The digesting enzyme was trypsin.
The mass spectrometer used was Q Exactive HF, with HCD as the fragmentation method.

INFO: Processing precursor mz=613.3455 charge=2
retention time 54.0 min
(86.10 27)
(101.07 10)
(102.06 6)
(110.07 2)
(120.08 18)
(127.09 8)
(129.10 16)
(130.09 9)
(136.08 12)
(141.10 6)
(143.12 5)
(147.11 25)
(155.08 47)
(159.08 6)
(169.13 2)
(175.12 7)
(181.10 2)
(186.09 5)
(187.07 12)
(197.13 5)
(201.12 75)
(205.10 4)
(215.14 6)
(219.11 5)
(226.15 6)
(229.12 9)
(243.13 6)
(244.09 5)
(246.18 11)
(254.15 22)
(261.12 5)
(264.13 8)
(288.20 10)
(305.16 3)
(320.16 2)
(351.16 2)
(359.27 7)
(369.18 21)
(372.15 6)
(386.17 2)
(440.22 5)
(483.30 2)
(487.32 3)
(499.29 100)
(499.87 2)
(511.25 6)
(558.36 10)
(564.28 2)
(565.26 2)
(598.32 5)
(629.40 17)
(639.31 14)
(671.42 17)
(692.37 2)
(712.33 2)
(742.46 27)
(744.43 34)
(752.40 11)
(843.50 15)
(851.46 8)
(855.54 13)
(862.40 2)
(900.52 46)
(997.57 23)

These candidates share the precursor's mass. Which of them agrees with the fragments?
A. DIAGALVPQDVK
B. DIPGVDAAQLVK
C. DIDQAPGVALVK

B, that is, DIPGVDAAQLVK. Matched b and y ions by option: 5 for A, 12 for B and 6 for C.

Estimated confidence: 0.99
Peaks accounted for: {"86.10": "immonium L/I", "101.07": "immonium Q", "127.09": "internal-PG-CO", "129.10": "y1-H2O", "130.09": "y1-NH3", "147.11": "y1", "155.08": "internal-PG", "159.08": "internal-DA-CO", "187.07": "internal-DA", "201.12": "a2", "229.12": "b2", "246.18": "y2", "254.15": "internal-PGV", "359.27": "y3", "369.18": "internal-PGVD", "386.17": "internal-DAAQ", "440.22": "internal-PGVDA", "487.32": "y4", "499.29": "y10++", "511.25": "internal-PGVDAA", "558.36": "y5", "629.40": "y6", "744.43": "y7", "843.50": "y8", "900.52": "y9", "997.57": "y10"}